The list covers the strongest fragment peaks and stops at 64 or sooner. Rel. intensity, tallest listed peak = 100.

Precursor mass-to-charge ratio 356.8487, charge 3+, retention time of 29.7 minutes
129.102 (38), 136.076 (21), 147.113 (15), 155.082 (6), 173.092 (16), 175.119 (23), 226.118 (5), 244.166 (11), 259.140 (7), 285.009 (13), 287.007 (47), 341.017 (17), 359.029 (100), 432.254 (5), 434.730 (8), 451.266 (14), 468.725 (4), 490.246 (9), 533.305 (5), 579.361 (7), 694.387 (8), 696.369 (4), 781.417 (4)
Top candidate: AESSDKLYR
Conf.: 0.99
Elemental formula: C45H73N13O17
Theoretical neutral mass: 1067.5247 Da
Matched intensity: 28%
Backbone bonds with an ion: 6 of 8
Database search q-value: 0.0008
Protein match: Poly [ADP-ribose] polymerase 1 (PARP1, P09874)
Organism: Homo sapiens
Order not shown by the fragments: A1-E2, L7-Y8
Fragment annotation: 175.12 y1, 136.08 immonium Y, 173.09 a2, 451.27 y3, 490.25 y8-H2O++, 434.73 y7++, 694.39 y5, 579.36 y4, 781.42 y6

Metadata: This one is from Homo sapiens. The sample: strain: MDA-MB-231; material: cell lysate; extract: RNA pull-down with biotinylated antisense probe, on-bead tryptic digest. Proteins were proteolysed with trypsin. Instrument: Orbitrap Exploris 480 (fragmentation by HCD).